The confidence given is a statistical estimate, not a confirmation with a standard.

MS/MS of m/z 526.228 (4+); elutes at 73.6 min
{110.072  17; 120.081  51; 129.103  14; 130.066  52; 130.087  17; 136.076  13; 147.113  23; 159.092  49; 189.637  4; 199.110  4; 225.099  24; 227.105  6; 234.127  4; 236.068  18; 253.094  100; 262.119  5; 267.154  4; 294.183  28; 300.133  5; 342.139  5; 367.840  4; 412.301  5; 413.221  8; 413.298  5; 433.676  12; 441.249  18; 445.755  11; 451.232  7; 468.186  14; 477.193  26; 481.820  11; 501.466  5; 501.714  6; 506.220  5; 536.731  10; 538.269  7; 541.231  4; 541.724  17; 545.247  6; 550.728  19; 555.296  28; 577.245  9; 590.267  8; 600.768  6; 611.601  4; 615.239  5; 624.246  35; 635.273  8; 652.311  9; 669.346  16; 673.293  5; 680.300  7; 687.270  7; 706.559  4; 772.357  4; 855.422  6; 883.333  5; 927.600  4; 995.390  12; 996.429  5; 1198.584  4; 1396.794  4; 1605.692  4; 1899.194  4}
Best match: DHPESYHSFM[Oxidation]WNNFFK (probable, 85%); else N[Deamidated]HPESYHSYMWNNFFK (outside chance, 5%)
Different peptides fit this precursor.
Modifications: oxidation on M10 | Formula: C98H124N24O27S | Share of listed intensity explained: 66% | Bond coverage: 9 of 15 | Precursor neutral mass: 2100.883 Da
Peak assignments for the first candidate: 253.094 -> b2 | 120.081 -> imm. F | 159.092 -> imm. W | 624.246 -> b10++ | 555.296 -> y4 | 294.183 -> y2 | 477.193 -> b8++ | 225.099 -> a2 | 147.113 -> y1 | 550.728 -> b9++ | 441.249 -> y3 | 110.072 -> imm. H | 130.087 -> y1-NH3 | 541.724 -> b9-H2O++ | 468.186 -> b8-H2O++ | 129.103 -> y1-H2O | 136.076 -> imm. Y | 433.676 -> b7++ | 652.311 -> y5-NH3 | 538.269 -> y4-NH3 | 855.422 -> y6 | 227.105 -> internal PE | 262.119 -> internal NF | 615.239 -> b10-H2O++ | 234.127 -> internal NF-CO | 199.110 -> internal PE-CO | 1605.692 -> y12-H2O

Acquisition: Taxon: Homo sapiens. Protease for the digest: trypsin. Fragmentation type: HCD.